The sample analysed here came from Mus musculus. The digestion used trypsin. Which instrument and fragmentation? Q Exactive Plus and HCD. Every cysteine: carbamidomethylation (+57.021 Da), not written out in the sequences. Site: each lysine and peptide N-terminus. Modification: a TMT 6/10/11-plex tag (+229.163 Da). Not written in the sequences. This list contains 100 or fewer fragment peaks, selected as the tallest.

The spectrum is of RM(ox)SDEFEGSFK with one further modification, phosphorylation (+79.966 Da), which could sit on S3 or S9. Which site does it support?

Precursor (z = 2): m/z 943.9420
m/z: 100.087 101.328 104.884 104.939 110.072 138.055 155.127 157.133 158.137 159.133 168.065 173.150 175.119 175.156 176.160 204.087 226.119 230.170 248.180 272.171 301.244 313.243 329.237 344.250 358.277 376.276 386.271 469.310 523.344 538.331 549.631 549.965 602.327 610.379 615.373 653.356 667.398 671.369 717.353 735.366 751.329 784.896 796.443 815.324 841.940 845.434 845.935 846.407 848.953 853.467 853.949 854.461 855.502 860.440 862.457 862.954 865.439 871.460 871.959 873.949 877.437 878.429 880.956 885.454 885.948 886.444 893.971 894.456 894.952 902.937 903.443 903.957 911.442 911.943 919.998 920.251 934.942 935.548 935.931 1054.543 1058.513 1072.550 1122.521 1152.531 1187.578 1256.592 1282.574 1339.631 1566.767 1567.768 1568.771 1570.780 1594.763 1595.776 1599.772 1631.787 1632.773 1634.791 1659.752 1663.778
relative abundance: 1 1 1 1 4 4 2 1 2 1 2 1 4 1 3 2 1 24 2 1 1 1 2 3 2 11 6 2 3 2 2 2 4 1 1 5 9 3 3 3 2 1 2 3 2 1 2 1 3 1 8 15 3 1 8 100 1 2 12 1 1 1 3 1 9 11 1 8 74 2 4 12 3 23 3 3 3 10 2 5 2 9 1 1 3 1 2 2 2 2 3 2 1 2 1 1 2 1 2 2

The assignment to S3 agrees with y4 at 667.398, y7 at 1072.550 and y8 at 1187.578, while the assignment to S9 does not. The modified residue is S3: RM(ox)S(ph)DEFEGSFK.

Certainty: very strong
Interpreted peaks:
230.170: tag ion
358.277: a1
376.276: y1
386.271: b1
469.310: b2-CH4SO
523.344: y2
602.327: b3-H3PO4
610.379: y3
667.398: y4
717.353: b4-H3PO4
751.329: b4-CH4SO
796.443: y5
815.324: b4
894.952: prec-H3PO4^2
911.943: prec-CH4SO^2
934.942: prec-H2O^2
1054.543: y7-H2O
1072.550: y7
1187.578: y8
1256.592: y9-H3PO4